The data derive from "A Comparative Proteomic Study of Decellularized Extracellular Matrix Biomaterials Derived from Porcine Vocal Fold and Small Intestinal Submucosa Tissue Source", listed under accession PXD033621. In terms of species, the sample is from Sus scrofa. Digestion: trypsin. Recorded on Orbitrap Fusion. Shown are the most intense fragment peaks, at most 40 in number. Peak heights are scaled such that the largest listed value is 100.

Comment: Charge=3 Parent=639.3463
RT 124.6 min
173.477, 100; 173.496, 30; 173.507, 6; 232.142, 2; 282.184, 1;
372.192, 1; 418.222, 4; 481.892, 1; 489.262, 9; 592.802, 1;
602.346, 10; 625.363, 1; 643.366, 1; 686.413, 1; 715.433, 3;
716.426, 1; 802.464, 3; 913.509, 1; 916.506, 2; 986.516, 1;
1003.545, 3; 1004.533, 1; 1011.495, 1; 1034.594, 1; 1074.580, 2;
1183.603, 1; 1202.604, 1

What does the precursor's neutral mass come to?
Applying (m/z − 1.00728) × 3 yields 1915.017 Da.

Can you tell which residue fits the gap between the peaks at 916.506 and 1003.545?
The gap equals 87.039 and corresponds to serine (S), which has a residue mass of 87.032.

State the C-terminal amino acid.
Arginine (R)

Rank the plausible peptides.
VSITELAQASNSLIAWGR (confident, 99%)

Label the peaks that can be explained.
y2 232.14
y3 418.22
y4 489.26
y5 602.35
y6 715.43
y7 802.46
y8 916.51
y9 1003.55
y10 1074.58
b6 643.37
b9 913.51
y9-NH3 986.52
b3-H2O 282.18
b6-H2O 625.36
b12-H2O 1183.60

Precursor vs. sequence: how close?
From the calculated m/z, 639.3461, an error of +0.4 ppm follows.